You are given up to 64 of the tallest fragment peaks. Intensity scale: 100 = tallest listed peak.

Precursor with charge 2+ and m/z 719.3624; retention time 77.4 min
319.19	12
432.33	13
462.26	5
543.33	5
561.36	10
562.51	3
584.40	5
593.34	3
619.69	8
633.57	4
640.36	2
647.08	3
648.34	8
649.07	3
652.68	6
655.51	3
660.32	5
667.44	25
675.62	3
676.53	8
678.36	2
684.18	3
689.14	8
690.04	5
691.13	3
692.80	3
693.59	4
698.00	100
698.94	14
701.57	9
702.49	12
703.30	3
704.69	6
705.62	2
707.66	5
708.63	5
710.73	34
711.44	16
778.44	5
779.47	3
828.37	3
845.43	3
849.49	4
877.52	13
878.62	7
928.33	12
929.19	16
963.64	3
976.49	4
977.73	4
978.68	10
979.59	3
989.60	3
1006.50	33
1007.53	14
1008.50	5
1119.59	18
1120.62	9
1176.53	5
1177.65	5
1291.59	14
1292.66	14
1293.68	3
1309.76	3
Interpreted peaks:
| m/z | ion |
|---|---|
| 319.19 | y3 |
| 432.33 | y4 |
| 462.26 | b3 |
| 543.33 | y5-H2O |
| 561.36 | y5 |
| 562.51 | y5 isotope |
| 593.34 | b4 |
| 648.34 | y11²⁺ |
| 660.32 | y6 |
| 710.73 | prec-H2O²⁺ |
| 778.44 | b6 |
| 779.47 | b6 isotope |
| 828.37 | y8-NH3 |
| 845.43 | y8 |
| 849.49 | a7 |
| 877.52 | b7 |
| 878.62 | b7 isotope |
| 976.49 | y9 |
| 989.60 | b8-NH3 |
| 1006.50 | b8 |
| 1007.53 | b8 isotope |
| 1119.59 | b9 |
| 1120.62 | b9 isotope |
| 1176.53 | b10 |
| 1291.59 | b11 |
| 1292.66 | b11 isotope |
Proposed peptide: [Carbamyl]-VYRMQGVEIGDK (0.85)
Modified residues: carbamylation on the N-terminus
Elemental formula: C61H100N18O20S
Intensity explained: 43%
Backbone bonds with an ion: 9 of 11
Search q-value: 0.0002
Neutral mass: 1436.710 Da

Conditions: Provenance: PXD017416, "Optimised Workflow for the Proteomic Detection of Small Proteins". Taxon: Bacillus subtilis subsp. subtilis str. 168. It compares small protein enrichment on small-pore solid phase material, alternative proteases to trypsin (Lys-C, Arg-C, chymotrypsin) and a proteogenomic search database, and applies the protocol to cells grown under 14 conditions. Proteins were proteolysed with trypsin. Tandem mass spectra were obtained by CID. The fragment scans are low resolution (about ±0.5 m/z).